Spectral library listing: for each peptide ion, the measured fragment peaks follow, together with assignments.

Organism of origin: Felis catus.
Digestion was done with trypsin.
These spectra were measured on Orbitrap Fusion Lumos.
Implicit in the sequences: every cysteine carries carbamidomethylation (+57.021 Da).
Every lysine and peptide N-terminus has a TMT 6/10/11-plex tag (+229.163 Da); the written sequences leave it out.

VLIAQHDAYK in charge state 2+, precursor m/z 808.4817
BEGIN PEAKS
110.071 <5> = imm. H
118.864 <3>
133.060 <3>
134.538 <3>
136.075 <4> = imm. Y
152.455 <3>
152.842 <3>
156.122 <4>
173.149 <7>
176.159 <5>
182.720 <4>
215.936 <4>
230.170 <88> = whole tag
301.243 <34> = a1
328.255 <5>
328.764 <5>
329.238 <75> = b1
354.904 <4>
376.275 <41> = y1
414.327 <11> = a2
426.267 <5> = int(LIAQ)
431.733 <5> = y5^2
442.322 <100> = b2
452.188 <8> = int(AQHD)
503.798 <15> = b7^2
527.412 <11> = a3
539.338 <24> = y2
555.406 <71> = b3
576.478 <4>
600.162 <4>
610.376 <86> = y3
626.444 <52> = b4
643.472 <17>
644.366 <6> = y9^2
678.357 <8>
725.403 <48> = y4
726.503 <10> = a5
730.923 <5>
733.427 <4>
739.186 <5>
754.502 <42> = b5
785.483 <5>
799.477 <8> = p-H2O^2
799.969 <14> = p-NH3^2
862.462 <54> = y5
863.561 <8> = a6
891.562 <14> = b6
972.517 <5> = y6-H2O
973.495 <14> = y6-NH3
990.521 <26> = y6
1006.588 <44> = b7
1011.257 <4>
1061.558 <65> = y7
1072.245 <5>
1077.627 <12> = b8
1174.155 <5>
1174.642 <32> = y8
1240.690 <13> = b9
1287.724 <42> = y9
1386.778 <10>
1440.813 <8>
1457.833 <14>
1458.829 <50>
1460.842 <34>
END PEAKS
Confidence in the match: firm, 99%

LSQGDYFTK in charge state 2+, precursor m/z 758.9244
BEGIN PEAKS
102.055 <3>
105.066 <3>
108.070 <3>
108.631 <3>
108.885 <3>
110.071 <20>
110.074 <3>
110.309 <3>
112.540 <3>
112.646 <3>
114.337 <4>
120.080 <7> = imm. F
136.075 <5> = imm. Y
155.080 <5>
173.149 <10>
175.118 <5>
175.155 <7>
177.599 <4>
186.152 <7>
193.447 <5>
219.930 <5>
230.169 <100> = whole tag
248.179 <19>
249.780 <5>
296.927 <5>
315.258 <13> = a1
343.252 <18> = b1
361.018 <5>
376.274 <53> = y1
415.248 <11>
419.548 <6>
430.284 <14> = b2
477.321 <20> = y2
487.309 <6>
504.331 <10>
546.287 <10>
558.343 <7> = b3
572.393 <10>
608.329 <10>
617.412 <10>
624.388 <12> = y3
633.320 <17>
633.390 <8>
657.447 <8>
659.410 <6>
721.410 <7>
730.387 <26> = b5
742.384 <11>
749.916 <11> = p-H2O^2
787.450 <28> = y4
801.872 <7>
893.449 <8> = b6
902.473 <8> = y5
959.497 <15> = y6
1040.518 <10> = b7
1141.575 <9> = b8
1174.582 <29> = y8
1287.673 <16>
1344.695 <8>
1358.715 <17>
1359.710 <31>
1361.717 <47>
END PEAKS
Confidence in the match: firm, 99%

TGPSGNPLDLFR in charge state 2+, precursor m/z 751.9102
BEGIN PEAKS
110.071 <17>
120.080 <21> = imm. F
136.075 <11>
158.092 <7> = y1-NH3
173.149 <8>
175.118 <49> = y1
175.156 <8>
178.239 <16>
188.159 <10>
230.169 <95> = whole tag
248.180 <15>
287.191 <8>
303.222 <14> = a1
305.160 <12> = y2-NH3
315.118 <12>
315.258 <10>
322.186 <12> = y2
326.170 <19> = int(PLD)
331.217 <28> = b1
343.253 <24>
376.274 <32>
388.238 <26> = b2
418.243 <9> = y3-NH3
420.722 <12>
435.238 <7>
435.270 <100> = y3
456.336 <26>
489.357 <8>
526.265 <7>
533.273 <7> = y4-NH3
550.298 <7> = y4
572.321 <16> = b4
578.372 <11>
586.329 <12>
593.348 <7>
629.344 <12> = b5
636.315 <16>
666.331 <9>
715.390 <14> = a6
729.896 <16>
742.902 <27> = p-H2O^2
743.388 <76> = b6
760.430 <29> = y6
800.946 <7>
850.478 <14>
856.962 <8>
857.449 <8> = y7-NH3
874.476 <8> = y7
907.021 <8>
925.525 <9> = a8
931.497 <10> = y8
953.518 <13> = b8
1047.598 <25>
1068.546 <92> = b9
1089.438 <9>
1115.580 <30> = y10
1160.684 <8>
1172.598 <46> = y11
1181.634 <12> = b10
1273.642 <21>
1328.688 <14> = b11
1344.678 <21>
1345.685 <53>
1347.696 <39>
END PEAKS
Confidence in the match: firm, 99%

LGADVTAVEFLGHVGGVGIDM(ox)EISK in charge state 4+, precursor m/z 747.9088
BEGIN PEAKS
101.070 <7>
102.055 <7> = imm. E
105.983 <5>
108.223 <5>
110.071 <19> = imm. H
115.021 <7>
120.080 <20> = imm. F
131.281 <6>
136.075 <9>
146.096 <14>
159.091 <9>
178.239 <36>
197.128 <8>
199.107 <7>
230.169 <25> = whole tag
245.164 <28>
263.069 <11> = int(DM(ox))
273.159 <14>
325.189 <7>
364.117 <8>
376.275 <51> = y1
384.725 <13>
420.243 <20>
463.307 <100> = y2
478.783 <13>
509.452 <8>
576.390 <27> = y3
586.337 <17> = b4
614.227 <8>
619.356 <14>
637.108 <10>
665.382 <11>
682.063 <14>
685.402 <10> = b5
689.373 <11>
705.430 <13> = y4
718.431 <9>
756.425 <16>
760.957 <8>
770.422 <31> = b13^2
786.451 <10> = b6
796.111 <21>
819.950 <18> = b14^2
820.466 <18>
857.490 <29> = b7
861.751 <9>
869.402 <8>
870.415 <19>
876.973 <24> = b16^2
926.506 <11> = b17^2
955.019 <23> = b18^2
956.553 <12> = b8
960.832 <13>
969.480 <14>
976.474 <14>
1035.552 <10>
1036.552 <11>
1069.075 <20> = b20^2
1085.598 <14> = b9
1175.562 <12>
1222.637 <11>
1232.657 <10> = b10
1402.769 <14> = b12
1904.520 <9>
END PEAKS
Confidence in the match: firm, 99%